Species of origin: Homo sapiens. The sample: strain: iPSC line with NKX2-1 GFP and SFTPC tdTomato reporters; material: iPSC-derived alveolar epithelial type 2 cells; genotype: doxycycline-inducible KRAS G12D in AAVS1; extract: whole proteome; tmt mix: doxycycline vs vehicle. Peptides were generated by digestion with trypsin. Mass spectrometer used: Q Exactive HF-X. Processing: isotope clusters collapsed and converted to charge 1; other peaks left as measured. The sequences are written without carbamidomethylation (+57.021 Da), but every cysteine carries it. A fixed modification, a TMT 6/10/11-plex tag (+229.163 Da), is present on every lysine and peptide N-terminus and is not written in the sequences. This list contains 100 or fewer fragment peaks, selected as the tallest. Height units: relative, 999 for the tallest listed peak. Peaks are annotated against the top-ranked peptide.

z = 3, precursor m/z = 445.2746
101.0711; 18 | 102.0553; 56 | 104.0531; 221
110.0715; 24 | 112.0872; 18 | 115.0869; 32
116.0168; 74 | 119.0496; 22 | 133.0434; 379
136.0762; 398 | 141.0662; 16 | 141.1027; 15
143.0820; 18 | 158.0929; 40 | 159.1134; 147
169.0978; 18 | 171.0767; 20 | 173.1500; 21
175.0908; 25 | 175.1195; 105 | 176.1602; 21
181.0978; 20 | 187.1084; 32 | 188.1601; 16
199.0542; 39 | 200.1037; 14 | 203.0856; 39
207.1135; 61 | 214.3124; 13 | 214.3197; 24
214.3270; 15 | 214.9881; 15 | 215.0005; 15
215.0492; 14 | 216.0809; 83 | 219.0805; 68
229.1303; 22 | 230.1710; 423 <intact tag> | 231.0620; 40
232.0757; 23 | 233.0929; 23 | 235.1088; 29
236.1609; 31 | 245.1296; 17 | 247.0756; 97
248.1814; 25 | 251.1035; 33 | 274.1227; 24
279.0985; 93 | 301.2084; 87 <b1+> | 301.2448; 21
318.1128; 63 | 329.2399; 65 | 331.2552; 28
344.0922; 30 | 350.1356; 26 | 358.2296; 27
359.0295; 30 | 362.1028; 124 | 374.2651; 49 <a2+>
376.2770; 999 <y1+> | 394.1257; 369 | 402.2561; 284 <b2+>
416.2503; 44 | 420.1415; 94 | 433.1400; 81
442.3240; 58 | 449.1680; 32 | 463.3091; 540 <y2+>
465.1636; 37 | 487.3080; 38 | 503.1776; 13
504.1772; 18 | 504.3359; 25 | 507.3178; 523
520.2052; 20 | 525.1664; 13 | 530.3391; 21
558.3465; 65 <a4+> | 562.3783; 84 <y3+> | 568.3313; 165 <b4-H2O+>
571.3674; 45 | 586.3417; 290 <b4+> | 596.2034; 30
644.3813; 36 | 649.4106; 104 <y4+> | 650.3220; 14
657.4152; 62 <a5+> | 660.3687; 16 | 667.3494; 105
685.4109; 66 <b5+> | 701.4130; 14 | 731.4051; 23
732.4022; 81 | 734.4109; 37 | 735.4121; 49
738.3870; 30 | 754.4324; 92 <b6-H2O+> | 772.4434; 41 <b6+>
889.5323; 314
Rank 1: ATPSVSVSK, probability 0.99
Modified residues: only the fixed ones
Formula: C53[13C]8H106N12[15N]2O18
Monoisotopic mass: 1332.8019 Da
Precursor mass error: +0.1 ppm
Matched intensity: 39%
Backbone bonds with an ion: 7 of 8
Organism: Homo sapiens
Neutral mass: 1332.802 Da
Residues whose order the peaks leave open: P3-S4